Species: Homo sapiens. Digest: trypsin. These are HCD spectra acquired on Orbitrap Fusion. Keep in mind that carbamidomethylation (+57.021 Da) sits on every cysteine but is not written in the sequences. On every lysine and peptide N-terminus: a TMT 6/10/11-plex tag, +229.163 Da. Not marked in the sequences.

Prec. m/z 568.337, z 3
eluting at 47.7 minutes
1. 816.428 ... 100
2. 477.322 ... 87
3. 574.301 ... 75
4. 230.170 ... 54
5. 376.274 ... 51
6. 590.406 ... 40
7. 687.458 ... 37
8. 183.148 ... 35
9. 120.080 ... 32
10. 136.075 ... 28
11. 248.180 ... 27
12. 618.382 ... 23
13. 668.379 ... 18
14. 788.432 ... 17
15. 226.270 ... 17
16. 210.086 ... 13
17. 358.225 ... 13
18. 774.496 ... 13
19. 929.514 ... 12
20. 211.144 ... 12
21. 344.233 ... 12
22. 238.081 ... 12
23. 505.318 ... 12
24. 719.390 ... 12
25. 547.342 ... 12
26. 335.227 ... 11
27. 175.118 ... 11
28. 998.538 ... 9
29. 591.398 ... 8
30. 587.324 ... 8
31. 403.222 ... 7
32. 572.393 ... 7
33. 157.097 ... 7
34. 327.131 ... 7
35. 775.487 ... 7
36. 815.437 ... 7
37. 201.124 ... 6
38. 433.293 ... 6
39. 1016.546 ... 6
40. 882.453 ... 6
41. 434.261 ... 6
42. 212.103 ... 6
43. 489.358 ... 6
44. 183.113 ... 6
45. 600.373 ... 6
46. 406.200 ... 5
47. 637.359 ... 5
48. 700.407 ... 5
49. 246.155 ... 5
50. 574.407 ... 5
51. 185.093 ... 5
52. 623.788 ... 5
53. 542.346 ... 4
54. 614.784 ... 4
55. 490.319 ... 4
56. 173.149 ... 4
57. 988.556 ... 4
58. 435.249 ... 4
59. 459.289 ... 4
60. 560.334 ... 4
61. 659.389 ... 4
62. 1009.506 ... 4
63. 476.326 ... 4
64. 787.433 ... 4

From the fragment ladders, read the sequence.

Precursor (3+) at m/z 568.337: neutral mass 1701.989 Da.

y series, reading in from the C-terminus, initial value water plus a proton (19.018):
y1 376.274: +357.256 = K(+229.16)
y2 477.322: +101.048 = T
y3 590.406: +113.084 = L/I
y4 687.458: +97.052 = P
y5 774.496: +87.038 = S
Whole peptide (MH+) minus the last y ion: 928.50 = an open gap

The b ladder begins at 1.007 (a proton) and is read from the N-terminus:
b1 358.225: +357.218 = Q with the terminal +229.16
b3 574.301: +216.076 = a mass that would fit D + T, or E + S
b5 816.428: +242.127 = a mass that would fit E + L/I
b6 929.514: +113.086 = L/I
b7 1016.546: +87.032 = S

Together the steps give Q<gap 216.076><gap 242.127>LSPLTK, with each open stretch written as its mass. L is written for L/I.

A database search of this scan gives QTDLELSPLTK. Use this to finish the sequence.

216.076 = TD (calculated 216.075)
242.127 = LE (calculated 242.127)
The peptide's calculated mass is 1701.992 Da.

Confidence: 0.99
Annotation:
376.27  y1
477.32  y2
590.41  y3
687.46  y4
344.23  y4++
774.50  y5
358.23  b1
574.30  b3
816.43  b5
929.51  b6
1016.55  b7
572.39  y3-H2O
335.23  y4-H2O++
998.54  b7-H2O
788.43  a5
157.10  SP-CO internal
183.11  LS-H2O internal
183.15  PL-CO internal
185.09  SP internal
201.12  LS internal
211.14  PL internal
230.17  whole tag